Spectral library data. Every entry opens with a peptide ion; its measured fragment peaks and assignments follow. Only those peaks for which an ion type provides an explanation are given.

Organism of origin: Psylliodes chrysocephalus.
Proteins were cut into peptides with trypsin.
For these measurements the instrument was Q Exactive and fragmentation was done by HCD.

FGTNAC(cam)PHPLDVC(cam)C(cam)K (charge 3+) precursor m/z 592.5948
1125.518 [44] = y9
891.406 [100] = y7
814.852 [62] = y14++
805.845 [22] = y14-H2O++
786.334 [24] = y13++
735.818 [34] = y12++
681.269 [23] = y5
678.796 [37] = y11++
643.275 [23] = y10++
586.591 [10] = precursor-H2O+++
566.243 [12] = y4
563.265 [32] = y9++
514.736 [41] = y8++
505.725 [9] = y8-H2O++
467.174 [13] = y3
446.205 [35] = y7++
307.144 [29] = y2
306.144 [21] = b3
235.119 [32] = int. PH
205.098 [50] = b2
177.102 [31] = a2
147.112 [58] = y1
133.043 [14] = imm C(cam)
130.086 [14] = y1-NH3
129.102 [70] = y1-H2O
Posterior probability: 0.99

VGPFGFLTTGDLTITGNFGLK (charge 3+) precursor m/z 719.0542
1288.656 [13] = b13-H2O
1092.536 [22] = b11
950.531 [27] = y9
849.484 [41] = y8
819.438 [6] = b8
801.428 [7] = b8-H2O
736.399 [100] = y7
635.353 [48] = y6
605.307 [18] = b6
578.333 [8] = y5
464.288 [10] = y4
317.218 [12] = y3
274.101 [7] = int. TGD
Posterior probability: 0.99

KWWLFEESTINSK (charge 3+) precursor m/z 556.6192
907.442 [10] = y8
890.453 [12] = b6
889.421 [7] = y8-H2O
778.390 [19] = y7
761.407 [22] = b5
760.379 [7] = y7-H2O
733.423 [3] = a5
649.352 [35] = y6
631.334 [5] = y6-H2O
614.345 [40] = b4
586.348 [6] = a4
562.321 [17] = y5
501.259 [7] = b3
486.250 [7] = int. WWL
461.272 [22] = y4
373.166 [7] = int. WW
348.188 [32] = y3
331.161 [9] = y3-NH3
315.179 [5] = b2
300.169 [7] = int. WL
298.154 [6] = b2-NH3
277.118 [12] = int. FE
272.175 [5] = int. WL-CO
261.158 [5] = int. LF
259.093 [7] = int. EE
249.123 [6] = int. FE-CO
241.081 [8] = int. EE-H2O
234.145 [12] = y2
233.165 [9] = int. LF-CO
228.135 [5] = int. IN
189.087 [5] = int. ST
171.076 [3] = int. ST-H2O
159.092 [7] = imm W
147.113 [11] = y1
130.086 [5] = y1-NH3
129.102 [15] = y1-H2O
120.081 [100] = imm F
Posterior probability: 0.99

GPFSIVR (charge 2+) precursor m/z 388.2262
621.371 [18] = y5
474.303 [28] = y4
456.293 [7] = y4-H2O
359.715 [8] = y6++
274.186 [6] = y2
245.129 [6] = int. PF
217.134 [15] = int. PF-CO
201.124 [8] = int. SI
183.112 [4] = int. SI-H2O
175.119 [28] = y1
173.128 [5] = int. SI-CO
158.092 [4] = y1-NH3
155.081 [37] = b2
127.087 [41] = a2
120.081 [91] = imm F
86.097 [100] = imm L/I
72.081 [24] = imm V
70.066 [66] = imm P
Posterior probability: 0.95

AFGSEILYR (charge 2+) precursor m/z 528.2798
984.510 [1] = y8
837.446 [82] = y7
819.442 [4] = y7-H2O
780.424 [14] = y6
693.391 [10] = y5
564.353 [15] = y4
483.756 [4] = y8-H2O++
451.266 [15] = y3
410.221 [4] = y7-H2O++
387.187 [3] = int. GSEI
338.182 [8] = y2
321.155 [3] = y2-NH3
292.129 [1] = int. FGS
276.133 [6] = b3
274.102 [1] = int. GSE
256.092 [3] = int. GSE-H2O
219.113 [29] = b2
205.097 [5] = int. FG
191.118 [100] = a2
177.102 [1] = int. FG-CO
175.119 [10] = y1
145.060 [1] = int. GS
136.075 [3] = imm Y
120.081 [72] = imm F
102.055 [1] = imm E
86.097 [7] = imm L/I
Posterior probability: 0.99